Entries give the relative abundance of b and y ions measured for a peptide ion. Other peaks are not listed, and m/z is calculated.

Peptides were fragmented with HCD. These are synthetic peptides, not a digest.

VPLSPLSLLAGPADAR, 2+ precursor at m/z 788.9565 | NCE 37
  175.119=0.10 <y(1)>
  197.128=0.39 <b(2)>
  246.156=0.73 <y(2)>
  310.213=0.12 <b(3)>
  361.183=0.04 <y(3)>
  397.245=0.25 <b(4)>
  494.297=0.02 <b(5)>
  529.273=0.12 <y(5)>
  586.294=0.44 <y(6)>
  590.838=0.02 <y(12) 2+>
  607.381=0.02 <b(6)>
  657.331=0.52 <y(7)>
  739.422=0.03 <y(15) 2+>
  770.416=0.40 <y(8)>
  883.500=0.23 <y(9)>
  970.532=0.41 <y(10)>
  1083.616=0.14 <y(11)>
  1180.668=1.00 <y(12)>
  1267.700=0.41 <y(13)>
  1380.785=0.22 <y(14)>
  1477.837=0.03 <y(15)>

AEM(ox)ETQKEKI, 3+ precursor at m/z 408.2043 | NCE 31
  132.102=0.49 <y(1)>
  201.087=1.00 <b(2)>
  260.197=0.97 <y(2)>
  348.122=0.17 <b(3)>
  373.724=0.29 <y(6) 2+>
  389.239=0.34 <y(3)>
  438.245=0.14 <y(7) 2+>
  511.763=0.49 <y(8) 2+>
  517.334=0.77 <y(4)>
  576.284=0.23 <y(9) 2+>
  645.393=0.29 <y(5)>
  746.441=0.86 <y(6)>
  875.483=0.51 <y(7)>

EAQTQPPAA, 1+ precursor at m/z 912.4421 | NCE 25
  258.145=0.03 <y(3)>
  329.146=0.03 <b(3)>
  355.198=1.00 <y(4)>
  430.193=0.03 <b(4)>
  483.256=0.02 <y(5)>
  558.252=0.09 <b(5)>
  584.304=0.01 <y(6)>
  655.305=0.02 <b(6)>
  823.394=0.02 <b(8)>